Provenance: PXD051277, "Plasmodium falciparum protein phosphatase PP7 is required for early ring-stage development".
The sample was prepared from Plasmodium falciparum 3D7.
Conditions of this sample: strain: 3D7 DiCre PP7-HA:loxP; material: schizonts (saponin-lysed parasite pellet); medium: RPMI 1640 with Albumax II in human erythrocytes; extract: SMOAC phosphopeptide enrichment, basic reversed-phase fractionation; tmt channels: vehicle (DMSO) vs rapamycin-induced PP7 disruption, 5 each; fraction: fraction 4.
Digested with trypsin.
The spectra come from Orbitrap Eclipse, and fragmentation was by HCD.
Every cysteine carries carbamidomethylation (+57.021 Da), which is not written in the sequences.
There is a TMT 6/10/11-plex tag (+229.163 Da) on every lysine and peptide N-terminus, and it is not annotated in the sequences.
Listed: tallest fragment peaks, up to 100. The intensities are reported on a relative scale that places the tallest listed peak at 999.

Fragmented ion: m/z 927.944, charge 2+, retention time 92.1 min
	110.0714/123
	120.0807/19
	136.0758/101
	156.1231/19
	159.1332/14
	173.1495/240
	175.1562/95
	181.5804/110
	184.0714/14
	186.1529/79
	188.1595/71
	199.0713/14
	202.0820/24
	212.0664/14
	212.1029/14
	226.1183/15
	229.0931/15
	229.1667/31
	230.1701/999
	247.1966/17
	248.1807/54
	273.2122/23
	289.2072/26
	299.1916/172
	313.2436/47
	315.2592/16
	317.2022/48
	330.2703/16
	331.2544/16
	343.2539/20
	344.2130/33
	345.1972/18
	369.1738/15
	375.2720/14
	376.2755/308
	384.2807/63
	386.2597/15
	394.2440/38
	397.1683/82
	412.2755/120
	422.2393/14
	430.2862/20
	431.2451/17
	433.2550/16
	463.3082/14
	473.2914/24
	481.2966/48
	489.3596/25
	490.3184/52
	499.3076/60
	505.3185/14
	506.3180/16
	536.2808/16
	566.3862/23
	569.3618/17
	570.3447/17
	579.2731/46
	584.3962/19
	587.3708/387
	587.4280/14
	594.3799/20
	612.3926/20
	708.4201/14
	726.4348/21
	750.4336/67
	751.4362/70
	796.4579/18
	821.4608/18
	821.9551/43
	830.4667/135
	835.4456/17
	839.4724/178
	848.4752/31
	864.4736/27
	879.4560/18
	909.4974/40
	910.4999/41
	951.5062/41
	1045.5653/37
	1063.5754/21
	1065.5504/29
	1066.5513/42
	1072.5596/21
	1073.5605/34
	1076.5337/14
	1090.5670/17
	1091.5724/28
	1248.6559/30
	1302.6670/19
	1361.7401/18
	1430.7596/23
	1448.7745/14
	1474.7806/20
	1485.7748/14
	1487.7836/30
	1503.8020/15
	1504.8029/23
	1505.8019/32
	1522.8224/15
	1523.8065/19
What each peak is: imm Y = 136.08, tag ion = 230.17, a1 = 369.17, y1 = 376.28, b1 = 397.17, b2-H3PO4 = 412.28, y2-NH3 = 473.29, y2 = 490.32, b3-H3PO4 = 499.31, y3-H2O = 569.36, y3-NH3 = 570.34, b3-H2O = 579.27, y3 = 587.37, b4-H3PO4 = 612.39, b5-H3PO4 = 726.43, y4 = 750.43, y5 = 864.47
Proposed sequence: S(ph)ISINS(ph)NYPNK
ID confidence: 0.45
Lower-ranked matches: SIS(ph)INS(ph)NYPNK 0.25; S(ph)IS(ph)INSNYPNK 0.25
Localization is not certain.
Protein's organism: Plasmodium falciparum